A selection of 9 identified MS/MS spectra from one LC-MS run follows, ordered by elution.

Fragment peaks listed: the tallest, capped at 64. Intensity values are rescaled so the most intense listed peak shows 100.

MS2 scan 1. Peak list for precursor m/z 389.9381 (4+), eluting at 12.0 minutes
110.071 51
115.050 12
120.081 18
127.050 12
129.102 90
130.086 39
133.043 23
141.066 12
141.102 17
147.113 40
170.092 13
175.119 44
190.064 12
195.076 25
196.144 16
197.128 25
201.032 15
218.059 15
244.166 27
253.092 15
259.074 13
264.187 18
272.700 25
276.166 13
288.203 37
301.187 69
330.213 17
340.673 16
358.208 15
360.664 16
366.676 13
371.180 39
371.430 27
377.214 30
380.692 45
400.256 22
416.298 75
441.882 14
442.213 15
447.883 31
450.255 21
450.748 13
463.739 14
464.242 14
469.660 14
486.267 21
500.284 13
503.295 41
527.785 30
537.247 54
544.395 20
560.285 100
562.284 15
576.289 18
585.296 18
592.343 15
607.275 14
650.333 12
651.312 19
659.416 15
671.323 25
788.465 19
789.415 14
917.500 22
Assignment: GGTGDDHEEDKLRK
Certainty: 99%
Elemental formula: C62H101N21O26 | Backbone bonds with an ion: 10 of 13 | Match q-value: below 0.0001 | Taxon: Mytilus edulis
Peak assignments: y_1 147.113, y_3 416.298, y_4 544.395, y_4(2+) 272.700, y_5 659.416, y_5(2+) 330.213, y_6 788.465, y_7 917.500, y_8(2+) 527.785, y_9(2+) 585.296, y_11(2+) 671.323, y_11(3+) 447.883, b_2 115.050, y_1-H2O 129.102, y_1-NH3 130.086, y_4-NH3(2+) 264.187, y_7-H2O(2+) 450.255, y_9-H2O(2+) 576.289, imm(H) 110.071

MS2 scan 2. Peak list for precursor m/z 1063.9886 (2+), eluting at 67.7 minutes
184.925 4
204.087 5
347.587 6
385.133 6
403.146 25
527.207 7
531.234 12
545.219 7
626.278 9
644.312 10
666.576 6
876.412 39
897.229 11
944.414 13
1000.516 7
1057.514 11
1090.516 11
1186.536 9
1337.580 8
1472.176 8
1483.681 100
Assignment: AATGEDVPAEELGGADLHC(cam)SK
Certainty: 90%
Elemental formula: C87H139N25O35S | Backbone bonds with an ion: 6 of 20 | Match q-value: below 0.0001
Peak assignments: y_4 531.234, y_5 644.312, y_9 944.414, y_10 1057.514, y_11 1186.536, b_6 545.219, b_16 1483.681, b_6-H2O 527.207, b_7-H2O 626.278, int. TGED 403.146

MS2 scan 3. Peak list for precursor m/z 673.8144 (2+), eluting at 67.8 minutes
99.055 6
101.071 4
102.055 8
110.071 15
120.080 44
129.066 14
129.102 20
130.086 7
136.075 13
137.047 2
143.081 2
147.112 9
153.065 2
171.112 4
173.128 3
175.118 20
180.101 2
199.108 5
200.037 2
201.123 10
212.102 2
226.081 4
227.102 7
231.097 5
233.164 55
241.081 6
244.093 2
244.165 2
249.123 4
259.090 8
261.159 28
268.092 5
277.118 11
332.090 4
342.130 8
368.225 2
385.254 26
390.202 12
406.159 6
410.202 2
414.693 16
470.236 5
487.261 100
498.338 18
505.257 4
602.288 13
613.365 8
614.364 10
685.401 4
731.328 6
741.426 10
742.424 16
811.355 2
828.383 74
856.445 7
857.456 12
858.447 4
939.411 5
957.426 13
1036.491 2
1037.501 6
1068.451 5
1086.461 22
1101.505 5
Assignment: LFEEPEDPTNR
Certainty: 99%
Elemental formula: C58H87N15O22 | Backbone bonds with an ion: 8 of 10 | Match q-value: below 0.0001 | Taxon: Mytilus edulis
Peak assignments: y_1 175.118, y_4 487.261, y_5 602.288, y_6 731.328, y_7 828.383, y_7(2+) 414.693, y_9 1086.461, b_2 261.159, b_3 390.202, b_8 957.426, y_4-NH3 470.236, y_7-NH3 811.355, y_9-H2O 1068.451, b_8-H2O 939.411, a_2 233.164, int. PT-CO 171.112, int. PT 199.108, int. EP 227.102, int. EE-CO 231.097, int. EE-H2O 241.081, int. FE-CO 249.123, int. EE 259.090, int. FE 277.118, int. PED 342.130, int. FEE 406.159, imm(E) 102.055, imm(F) 120.080

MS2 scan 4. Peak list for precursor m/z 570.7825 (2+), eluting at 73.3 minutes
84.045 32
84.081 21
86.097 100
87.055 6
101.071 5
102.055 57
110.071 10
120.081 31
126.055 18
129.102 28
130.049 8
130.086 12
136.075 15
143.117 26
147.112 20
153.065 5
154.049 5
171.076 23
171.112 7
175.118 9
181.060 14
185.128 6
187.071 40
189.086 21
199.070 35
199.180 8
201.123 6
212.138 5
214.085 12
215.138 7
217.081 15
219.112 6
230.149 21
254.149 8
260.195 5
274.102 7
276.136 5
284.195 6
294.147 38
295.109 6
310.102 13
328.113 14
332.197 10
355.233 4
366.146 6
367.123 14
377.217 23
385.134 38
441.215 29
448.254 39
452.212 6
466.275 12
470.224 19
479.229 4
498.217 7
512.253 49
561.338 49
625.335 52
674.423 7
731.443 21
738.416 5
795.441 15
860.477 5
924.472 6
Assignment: ESEGIIAFM(ox)K
Certainty: 99%
Elemental formula: C50H81N11O17S | Backbone bonds with an ion: 8 of 9 | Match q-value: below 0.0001 | Taxon: Mytilus edulis
Peak assignments: y_1 147.112, y_2 294.147, y_3 441.215, y_4 512.253, y_5 625.335, y_6 738.416, y_7 795.441, b_2 217.081, y_1-H2O 129.102, y_1-NH3 130.086, y_2-CH4SO 230.149, y_2-H2O 276.136, y_3-CH4SO 377.217, y_4-CH4SO 448.254, y_5-CH4SO 561.338, y_6-CH4SO 674.423, y_7-CH4SO 731.443, b_2-H2O 199.070, b_3-H2O 328.113, b_4-H2O 385.134, b_5-H2O 498.217, a_1 102.055, a_2 189.086, int. GI-CO 143.117, int. GI 171.112, int. IA 185.128, int. EG 187.071, int. AF 219.112, int. SEG 274.102, int. GII 284.195, int. FM(ox) 295.109, int. IAF 332.197, int. GIIA 355.233, int. AFM(ox) 366.146, int. IAFM(ox) 479.229, imm(E-H2O) 84.045, imm(K-NH3) 84.081, imm(L/I) 86.097, imm(F) 120.081

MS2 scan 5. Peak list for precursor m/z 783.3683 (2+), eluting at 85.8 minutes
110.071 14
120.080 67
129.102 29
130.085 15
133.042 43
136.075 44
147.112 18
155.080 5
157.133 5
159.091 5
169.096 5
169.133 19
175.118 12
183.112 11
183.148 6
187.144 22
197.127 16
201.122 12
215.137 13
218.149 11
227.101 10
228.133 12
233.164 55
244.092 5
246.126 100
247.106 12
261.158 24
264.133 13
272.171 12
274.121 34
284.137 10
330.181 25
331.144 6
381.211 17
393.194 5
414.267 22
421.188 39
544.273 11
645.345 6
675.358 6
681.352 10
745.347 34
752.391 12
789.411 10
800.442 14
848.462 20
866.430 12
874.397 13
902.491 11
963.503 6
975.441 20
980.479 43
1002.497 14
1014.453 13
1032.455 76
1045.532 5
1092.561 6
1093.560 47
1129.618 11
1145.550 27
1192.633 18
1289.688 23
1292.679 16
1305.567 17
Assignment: FLC(cam)LGTEGGSYYAK
Certainty: 99%
Elemental formula: C71H104N16O22S | Backbone bonds with an ion: 10 of 13 | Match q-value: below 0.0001 | Taxon: Mytilus edulis
Peak assignments: y_1 147.112, y_2 218.149, y_3 381.211, y_4 544.273, y_7 745.347, y_8 874.397, y_9 975.441, y_10 1032.455, y_11 1145.550, y_12 1305.567, b_2 261.158, b_3 421.188, y_1-H2O 129.102, y_1-NH3 130.085, y_2-NH3 201.122, y_10-H2O 1014.453, a_2 233.164, a_3 393.194, int. EGG 244.092, int. LC(cam)-CO 246.126, int. LC(cam) 274.121, int. C(cam)LG 331.144, imm(F) 120.080, imm(C(cam)) 133.042, imm(Y) 136.075
Likely also present: GGYPVLNNATEIYR, charge 2, m/z 783.90; its peaks: y_1 175.118, y_5 681.352, y_6 752.391, y_7 866.430, y_8 980.479, y_9 1093.560, y_10 1192.633

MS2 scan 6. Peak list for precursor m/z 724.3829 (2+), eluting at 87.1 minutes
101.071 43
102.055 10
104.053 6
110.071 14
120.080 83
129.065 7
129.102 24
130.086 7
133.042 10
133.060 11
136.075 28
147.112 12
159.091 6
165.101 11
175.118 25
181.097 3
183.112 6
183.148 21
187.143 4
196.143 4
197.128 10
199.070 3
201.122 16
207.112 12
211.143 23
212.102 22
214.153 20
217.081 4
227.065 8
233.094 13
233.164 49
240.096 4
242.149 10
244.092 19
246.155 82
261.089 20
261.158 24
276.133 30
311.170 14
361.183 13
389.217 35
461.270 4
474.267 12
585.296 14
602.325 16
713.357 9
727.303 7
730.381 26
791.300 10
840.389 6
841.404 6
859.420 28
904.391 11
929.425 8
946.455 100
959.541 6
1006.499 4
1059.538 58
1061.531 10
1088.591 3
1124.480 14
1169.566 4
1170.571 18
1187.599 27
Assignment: LFQLSEQQLDAR
Certainty: 99%
Elemental formula: C63H102N18O21 | Backbone bonds with an ion: 10 of 11 | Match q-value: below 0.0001
Peak assignments: y_1 175.118, y_2 246.155, y_3 361.183, y_4 474.267, y_5 602.325, y_6 730.381, y_7 859.420, y_8 946.455, y_9 1059.538, y_10 1187.599, b_2 261.158, b_3 389.217, y_5-NH3 585.296, y_6-NH3 713.357, y_8-NH3 929.425, y_10-NH3 1170.571, a_2 233.164, int. LS-H2O 183.112, int. SE-H2O 199.070, int. LS 201.122, int. QL-CO 214.153, int. SE 217.081, int. QL 242.149, int. FQ 276.133, imm(Q) 101.071, imm(E) 102.055, imm(F) 120.080

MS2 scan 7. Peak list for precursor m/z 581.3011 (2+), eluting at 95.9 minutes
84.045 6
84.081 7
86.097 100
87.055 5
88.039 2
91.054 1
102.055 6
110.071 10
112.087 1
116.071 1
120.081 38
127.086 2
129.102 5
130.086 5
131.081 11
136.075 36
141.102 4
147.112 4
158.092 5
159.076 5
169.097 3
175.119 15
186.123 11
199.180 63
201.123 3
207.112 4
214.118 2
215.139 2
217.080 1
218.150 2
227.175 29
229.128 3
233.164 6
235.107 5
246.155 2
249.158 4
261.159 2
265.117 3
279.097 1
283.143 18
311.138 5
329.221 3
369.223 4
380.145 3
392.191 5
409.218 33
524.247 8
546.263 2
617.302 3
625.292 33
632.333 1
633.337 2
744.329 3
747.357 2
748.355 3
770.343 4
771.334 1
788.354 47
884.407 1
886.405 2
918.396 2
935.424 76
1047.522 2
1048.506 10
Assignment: LLFYTDYAR
Certainty: 99%
Elemental formula: C56H80N12O15 | Backbone bonds with an ion: 8 of 8 | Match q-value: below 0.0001 | Taxon: Mytilus edulis
Peak assignments: y_1 175.119, y_2 246.155, y_3 409.218, y_4 524.247, y_5 625.292, y_6 788.354, y_7 935.424, y_8 1048.506, b_2 227.175, y_1-NH3 158.092, y_2-NH3 229.128, y_3-NH3 392.191, y_6-H2O 770.343, y_6-NH3 771.334, y_7-NH3 918.396, a_2 199.180, int. YA-CO 207.112, int. TD 217.080, int. LF-CO 233.164, int. YA 235.107, int. LF 261.159, int. YT 265.117, int. DY 279.097, int. FY-CO 283.143, int. FY 311.138, int. YTD 380.145, imm(L/I) 86.097, imm(D) 88.039, imm(R-NH3) 112.087, imm(F) 120.081, imm(Y) 136.075

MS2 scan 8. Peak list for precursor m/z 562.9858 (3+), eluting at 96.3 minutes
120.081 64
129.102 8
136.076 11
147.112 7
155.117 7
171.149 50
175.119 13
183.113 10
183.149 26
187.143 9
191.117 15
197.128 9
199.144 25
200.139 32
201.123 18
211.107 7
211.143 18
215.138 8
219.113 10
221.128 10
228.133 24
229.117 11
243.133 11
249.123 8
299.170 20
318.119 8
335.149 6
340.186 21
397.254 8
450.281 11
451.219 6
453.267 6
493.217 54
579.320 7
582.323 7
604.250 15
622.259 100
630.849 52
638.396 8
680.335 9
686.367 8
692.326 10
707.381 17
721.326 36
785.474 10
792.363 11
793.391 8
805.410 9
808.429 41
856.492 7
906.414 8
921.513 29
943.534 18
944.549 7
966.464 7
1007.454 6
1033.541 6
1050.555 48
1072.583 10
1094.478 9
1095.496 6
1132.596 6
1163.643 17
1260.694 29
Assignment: VVVEPLELTQEFRK
Certainty: 99%
Elemental formula: C77H127N19O23 | Backbone bonds with an ion: 10 of 13 | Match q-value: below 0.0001 | Taxon: Mytilus edulis
Peak assignments: y_1 147.112, y_3 450.281, y_4 579.320, y_5 707.381, y_6 808.429, y_7 921.513, y_8 1050.555, y_9 1163.643, y_9(2+) 582.323, y_10 1260.694, y_10(2+) 630.849, b_2 199.144, y_1-H2O 129.102, y_11-H2O(2+) 686.367, a_2 171.149, int. EPL 340.186, int. PLEL 453.267, imm(F) 120.081

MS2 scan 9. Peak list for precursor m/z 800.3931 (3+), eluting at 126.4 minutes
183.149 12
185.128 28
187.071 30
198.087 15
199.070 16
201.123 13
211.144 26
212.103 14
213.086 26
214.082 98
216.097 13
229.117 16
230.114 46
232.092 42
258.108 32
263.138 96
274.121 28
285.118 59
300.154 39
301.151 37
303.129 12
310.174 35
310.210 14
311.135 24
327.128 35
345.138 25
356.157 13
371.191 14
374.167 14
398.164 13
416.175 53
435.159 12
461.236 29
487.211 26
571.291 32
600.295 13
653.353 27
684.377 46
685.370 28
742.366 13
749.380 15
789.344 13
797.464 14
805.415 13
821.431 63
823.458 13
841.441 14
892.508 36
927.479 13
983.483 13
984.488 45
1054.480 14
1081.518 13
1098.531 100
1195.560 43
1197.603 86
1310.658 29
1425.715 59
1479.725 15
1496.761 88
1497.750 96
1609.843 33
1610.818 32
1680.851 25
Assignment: IC(cam)ITPLVYEDPDC(cam)AVELTYK
Certainty: 90%
Elemental formula: C107H167N23O35S2 | Backbone bonds with an ion: 8 of 19 | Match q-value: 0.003 | Taxon: Mytilus edulis
Peak assignments: y_2 310.174, y_5 653.353, y_7 823.458, y_8 983.483, y_9 1098.531, y_10 1195.560, b_2 274.121, b_7 797.464
Likely also present: SGSAADTQAIADIVNYHLNFYK, charge 3, m/z 800.06; its peaks: b_3 232.092, b_4 303.129, b_5 374.167, y_4 571.291, y_6 821.431, y_7 984.488, y_9 1197.603, y_11 1425.715, y_12 1496.761, y_13 1609.843

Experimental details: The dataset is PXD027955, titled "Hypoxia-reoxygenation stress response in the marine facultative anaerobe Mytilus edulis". The analysed material came from Mytilus edulis. Conditions of this sample: material: digestive gland mitochondria; extract: phosphoprotein enrichment; treatment: hypoxia-reoxygenation (10 min anoxia, 15 min reoxygenation). Cleavage enzyme: trypsin. Measured on Q Exactive.